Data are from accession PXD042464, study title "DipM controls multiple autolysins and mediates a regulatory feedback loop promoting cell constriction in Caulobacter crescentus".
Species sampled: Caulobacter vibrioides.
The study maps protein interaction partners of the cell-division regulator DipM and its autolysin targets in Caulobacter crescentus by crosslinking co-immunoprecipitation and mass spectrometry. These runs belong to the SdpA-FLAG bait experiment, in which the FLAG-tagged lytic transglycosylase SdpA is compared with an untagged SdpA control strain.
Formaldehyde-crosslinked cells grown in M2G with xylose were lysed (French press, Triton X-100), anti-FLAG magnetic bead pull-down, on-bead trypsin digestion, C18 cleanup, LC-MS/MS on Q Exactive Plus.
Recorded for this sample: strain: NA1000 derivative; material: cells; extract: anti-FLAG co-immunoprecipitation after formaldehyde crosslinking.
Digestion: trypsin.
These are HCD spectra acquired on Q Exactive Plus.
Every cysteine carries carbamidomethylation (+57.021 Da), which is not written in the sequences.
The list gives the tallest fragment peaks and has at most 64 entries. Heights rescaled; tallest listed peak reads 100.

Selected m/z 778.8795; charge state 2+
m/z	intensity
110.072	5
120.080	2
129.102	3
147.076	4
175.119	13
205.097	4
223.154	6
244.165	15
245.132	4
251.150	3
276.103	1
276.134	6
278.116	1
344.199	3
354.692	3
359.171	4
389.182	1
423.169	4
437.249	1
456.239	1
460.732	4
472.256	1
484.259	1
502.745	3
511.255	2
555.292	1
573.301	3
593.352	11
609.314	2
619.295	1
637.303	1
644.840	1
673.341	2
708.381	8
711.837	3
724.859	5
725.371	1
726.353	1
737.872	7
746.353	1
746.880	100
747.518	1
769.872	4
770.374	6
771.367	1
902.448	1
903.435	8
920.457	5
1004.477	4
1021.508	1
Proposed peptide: FGAM(+15.99)LTPDDYVRR [firm, 99%]
Modifications: oxidation on M4; Formula: C68H105N19O21S; Error: -0.6 ppm; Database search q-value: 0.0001; Source protein: Soluble lytic murein transglycosylase SdpA (sdpA, A0A0H3C7P1); Neutral mass: 1555.744 Da; Residues whose order the peaks leave open: F1-G2, P7-D8, Y10-R12
Annotated peaks: {"120.080": "imm(F)", "175.119": "y1", "205.097": "b2", "276.103": "int. GAM(+15.99)", "276.134": "b3", "359.171": "b4-CH4SO", "389.182": "int. GAM(+15.99)L", "423.169": "b4", "460.732": "y7++", "472.256": "b5-CH4SO", "502.745": "y8-NH3++", "511.255": "y8++", "573.301": "b6-CH4SO", "593.352": "y4", "619.295": "b6-H2O", "637.303": "b6", "708.381": "y5", "746.880": "prec-CH4SO++", "769.872": "prec-H2O++", "770.374": "prec-NH3++", "902.448": "y7-H2O", "903.435": "y7-NH3", "920.457": "y7", "1004.477": "y8-NH3", "1021.508": "y8"}